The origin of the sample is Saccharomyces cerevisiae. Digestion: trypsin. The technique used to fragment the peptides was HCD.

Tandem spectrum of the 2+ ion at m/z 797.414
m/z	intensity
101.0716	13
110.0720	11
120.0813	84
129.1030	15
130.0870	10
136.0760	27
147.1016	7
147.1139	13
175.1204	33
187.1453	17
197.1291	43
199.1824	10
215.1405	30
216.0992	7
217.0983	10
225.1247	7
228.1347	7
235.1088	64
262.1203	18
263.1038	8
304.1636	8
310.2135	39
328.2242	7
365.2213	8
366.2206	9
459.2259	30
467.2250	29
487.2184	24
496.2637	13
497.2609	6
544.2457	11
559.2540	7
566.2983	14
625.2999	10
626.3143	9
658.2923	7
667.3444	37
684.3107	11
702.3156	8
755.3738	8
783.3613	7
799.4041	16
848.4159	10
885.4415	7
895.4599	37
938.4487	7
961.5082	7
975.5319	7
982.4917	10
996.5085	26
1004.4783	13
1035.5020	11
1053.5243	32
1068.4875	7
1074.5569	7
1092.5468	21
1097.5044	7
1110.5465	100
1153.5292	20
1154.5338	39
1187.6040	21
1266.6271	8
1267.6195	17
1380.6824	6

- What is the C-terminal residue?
  It is lysine (K).

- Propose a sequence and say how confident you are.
  1. LTLLGDEQVEMFAK, 99%

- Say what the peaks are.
  101.0716 -> immonium Q | 120.0813 -> immonium F | 129.1030 -> y1-H2O | 130.0870 -> y1-NH3 | 147.1139 -> y1 | 187.1453 -> a2 | 197.1291 -> b2-H2O | 215.1405 -> b2 | 310.2135 -> b3-H2O | 328.2242 -> b3 | 365.2213 -> y3 | 496.2637 -> y4 | 625.2999 -> y5 | 1153.5292 -> y10

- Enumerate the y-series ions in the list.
  y1, y3, y4, y5 and y10.

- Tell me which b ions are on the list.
  b2 and b3.